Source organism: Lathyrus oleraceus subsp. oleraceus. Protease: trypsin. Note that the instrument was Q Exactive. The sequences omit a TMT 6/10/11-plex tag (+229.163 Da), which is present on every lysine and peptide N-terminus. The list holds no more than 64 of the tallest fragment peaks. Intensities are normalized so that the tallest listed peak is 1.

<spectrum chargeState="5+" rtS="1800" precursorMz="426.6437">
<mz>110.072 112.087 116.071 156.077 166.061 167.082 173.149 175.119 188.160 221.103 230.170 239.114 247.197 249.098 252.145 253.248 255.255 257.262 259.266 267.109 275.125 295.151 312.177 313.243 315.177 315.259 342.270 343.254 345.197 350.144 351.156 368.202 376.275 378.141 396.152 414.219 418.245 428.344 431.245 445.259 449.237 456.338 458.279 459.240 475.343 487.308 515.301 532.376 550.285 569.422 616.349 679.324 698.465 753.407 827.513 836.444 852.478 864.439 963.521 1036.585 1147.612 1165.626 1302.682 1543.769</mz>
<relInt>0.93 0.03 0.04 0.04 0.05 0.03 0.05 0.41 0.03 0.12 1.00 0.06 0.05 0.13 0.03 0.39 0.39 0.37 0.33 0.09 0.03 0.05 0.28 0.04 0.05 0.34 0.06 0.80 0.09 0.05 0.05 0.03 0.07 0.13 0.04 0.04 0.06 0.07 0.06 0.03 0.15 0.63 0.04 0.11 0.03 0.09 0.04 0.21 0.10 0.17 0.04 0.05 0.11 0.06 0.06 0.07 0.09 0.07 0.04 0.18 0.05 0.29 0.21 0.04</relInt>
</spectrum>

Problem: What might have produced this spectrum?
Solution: ILLEEHEKETHHR
Chance of being right: 99%
Close rivals: none

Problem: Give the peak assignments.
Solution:
175.119	y1
312.177	y2
449.237	y3
550.285	y4
679.324	y5
1036.585	y6
1165.626	y7
1302.682	y8
343.254	b1
456.338	b2
569.422	b3
698.465	b4
827.513	b5
295.151	y2-NH3
1147.612	y7-H2O
315.259	a1
428.344	a2
221.103	int TH-H2O
239.114	int TH
249.098	int EH-H2O
267.109	int EH
275.125	int HH
378.141	int EEH-H2O
396.152	int EEH
487.308	int EK
616.349	int EKE
753.407	int EHEK
110.072	immonium H
112.087	immonium R-NH3
230.170	intact tag

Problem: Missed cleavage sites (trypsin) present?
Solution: The chain stayed uncut after K8, which makes 1.